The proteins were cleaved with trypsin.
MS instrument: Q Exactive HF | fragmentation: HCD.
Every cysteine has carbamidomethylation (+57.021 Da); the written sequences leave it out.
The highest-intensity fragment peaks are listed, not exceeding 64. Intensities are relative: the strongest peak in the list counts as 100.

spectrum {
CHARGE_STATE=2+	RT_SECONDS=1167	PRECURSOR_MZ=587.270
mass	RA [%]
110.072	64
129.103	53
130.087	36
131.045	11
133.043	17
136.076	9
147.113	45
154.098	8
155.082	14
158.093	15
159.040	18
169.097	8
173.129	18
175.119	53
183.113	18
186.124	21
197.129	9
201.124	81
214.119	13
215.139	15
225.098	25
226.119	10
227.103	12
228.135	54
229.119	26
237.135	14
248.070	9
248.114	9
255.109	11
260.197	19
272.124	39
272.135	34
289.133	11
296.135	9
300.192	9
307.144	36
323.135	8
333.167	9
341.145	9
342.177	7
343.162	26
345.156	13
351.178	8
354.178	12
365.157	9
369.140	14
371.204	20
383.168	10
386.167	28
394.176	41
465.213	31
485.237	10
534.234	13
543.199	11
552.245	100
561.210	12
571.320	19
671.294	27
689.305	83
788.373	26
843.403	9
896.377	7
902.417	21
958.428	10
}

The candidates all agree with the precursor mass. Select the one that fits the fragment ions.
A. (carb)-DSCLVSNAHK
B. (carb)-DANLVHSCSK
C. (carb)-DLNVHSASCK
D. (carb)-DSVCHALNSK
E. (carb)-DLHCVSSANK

Answer: C
b and y ions matched: 2 for A, 3 for B, 13 for C, 2 for D and 4 for E.

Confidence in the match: 90%
Assigned peaks: immonium H (110.072); y(1)-H2O (129.103); y(1)-NH3 (130.087); a(1) (131.045); immonium C(cam) (133.043); y(1) (147.113); b(1) (159.040); internal NV-CO (186.124); internal NV (214.119); internal HS (225.098); internal LN (228.135); internal VH (237.135); internal SC (248.070); b(2) (272.124); y(2)-H2O (289.133); internal HSA (296.135); y(2) (307.144); y(6) 2+ (345.156); internal NVH (351.178); b(3)-NH3 (369.140); internal HSAS (383.168); b(3) (386.167); y(3) (394.176); y(4) (465.213); b(4) (485.237); y(5)-H2O (534.234); y(5) (552.245); y(6)-H2O (671.294); y(6) (689.305); y(7) (788.373); y(8) (902.417)